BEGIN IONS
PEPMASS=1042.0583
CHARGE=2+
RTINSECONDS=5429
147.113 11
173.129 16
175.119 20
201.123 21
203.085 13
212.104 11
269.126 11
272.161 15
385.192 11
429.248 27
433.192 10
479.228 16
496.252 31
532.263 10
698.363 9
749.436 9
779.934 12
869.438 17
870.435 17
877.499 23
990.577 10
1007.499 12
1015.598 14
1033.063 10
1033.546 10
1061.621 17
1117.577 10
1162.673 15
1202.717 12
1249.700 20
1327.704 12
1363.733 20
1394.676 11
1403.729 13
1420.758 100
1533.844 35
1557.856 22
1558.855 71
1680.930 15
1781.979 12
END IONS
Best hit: MAVTFIGNSTAIQE[Carbamidomethyl]LFKR - 0.45; MAVTFIGNSTAIQELFK[Carbamidomethyl]R - 0.30; none of these - 0.25
What each peak is for the leading candidate: internal VT-CO 173.129; y1 175.119; internal VT 201.123; b2 203.085; internal AVT 272.161; b4-H2O 385.192; b5-H2O 532.263; y5 749.436; y6 877.499; y7 990.577; parent-H2O++ 1033.063; parent-NH3++ 1033.546; y8 1061.621; y9 1162.673; y10 1249.700; y11 1363.733; y12-NH3 1403.729; y12 1420.758; y13 1533.844; y14 1680.930; y15 1781.979

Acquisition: organism=Homo sapiens. Protein cleavage by trypsin. The instrument in this experiment was Q Exactive HF; ions were fragmented by HCD.